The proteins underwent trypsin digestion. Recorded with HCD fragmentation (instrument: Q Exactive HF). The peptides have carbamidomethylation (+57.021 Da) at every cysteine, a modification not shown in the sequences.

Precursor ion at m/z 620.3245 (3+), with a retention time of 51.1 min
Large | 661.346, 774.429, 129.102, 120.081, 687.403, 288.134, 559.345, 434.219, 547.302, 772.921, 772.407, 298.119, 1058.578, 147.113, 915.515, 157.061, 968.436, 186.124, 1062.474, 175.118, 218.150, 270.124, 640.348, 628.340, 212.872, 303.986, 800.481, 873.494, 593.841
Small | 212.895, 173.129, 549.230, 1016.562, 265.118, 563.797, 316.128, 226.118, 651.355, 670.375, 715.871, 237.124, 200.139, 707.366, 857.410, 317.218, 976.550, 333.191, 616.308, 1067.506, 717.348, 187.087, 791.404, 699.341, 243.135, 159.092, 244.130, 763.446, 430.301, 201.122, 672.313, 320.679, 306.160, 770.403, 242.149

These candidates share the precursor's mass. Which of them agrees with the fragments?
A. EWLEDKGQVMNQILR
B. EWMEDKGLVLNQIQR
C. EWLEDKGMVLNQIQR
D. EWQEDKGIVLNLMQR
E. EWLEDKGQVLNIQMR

E - EWLEDKGQVLNIQMR.

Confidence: 99%
Ion assignments: y(1) +R 175.118 | y(2) +M 306.160 | y(3) +Q 434.219 | y(4) +I 547.302 | y(5) +N 661.346 | y(6) +L 774.429 | y(7) +V 873.494 | y(9) +GQ 1058.578 | y(10) 2+ +K 593.841 | y(11) 2+ +D 651.355 | y(12) 2+ +E 715.871 | y(13) 2+ +L 772.407 | b(2) +EW 316.128 | y(12)-NH3 2+ 707.366 | b(2)-H2O 298.119 | b(8)-H2O 968.436 | b(9)-H2O 1067.506 | a(2) 288.134 | imm W 159.092